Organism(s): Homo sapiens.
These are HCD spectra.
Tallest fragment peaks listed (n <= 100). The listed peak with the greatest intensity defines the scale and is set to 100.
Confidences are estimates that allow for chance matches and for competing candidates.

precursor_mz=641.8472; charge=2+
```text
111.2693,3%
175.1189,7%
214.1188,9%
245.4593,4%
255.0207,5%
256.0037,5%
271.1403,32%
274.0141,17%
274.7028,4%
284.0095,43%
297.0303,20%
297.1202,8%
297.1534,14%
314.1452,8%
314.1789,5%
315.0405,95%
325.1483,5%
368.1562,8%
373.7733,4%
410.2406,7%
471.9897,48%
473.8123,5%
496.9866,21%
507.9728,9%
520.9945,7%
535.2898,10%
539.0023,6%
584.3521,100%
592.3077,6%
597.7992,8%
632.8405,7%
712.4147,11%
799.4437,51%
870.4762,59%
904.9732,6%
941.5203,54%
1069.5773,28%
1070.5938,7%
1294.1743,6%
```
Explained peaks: y1 +R (175.1189), y5 (584.3521), y6 +Q (712.4147), y7 +S (799.4437), y8 +A (870.4762), y9 +A (941.5203), y11 +GA (1069.5773), y11++ (535.2898), y12++ +N (592.3077), b2 +VN (214.1188), b3 +G (271.1403), b4-NH3 (325.1483), p-H2O++ (632.8405), internal NGAA (314.1452), internal PPSK (410.2406)
Best candidate: VNGAAASQPPSKR
Chance of being right: 99%
Chemical formula: C53H91N19O18 | Explained intensity: 52% | Protein: Splicing factor 3B subunit 1 (SF3B1, O75533) | Neutral mass: 1281.680 Da | Residues whose order the peaks leave open: P9-K12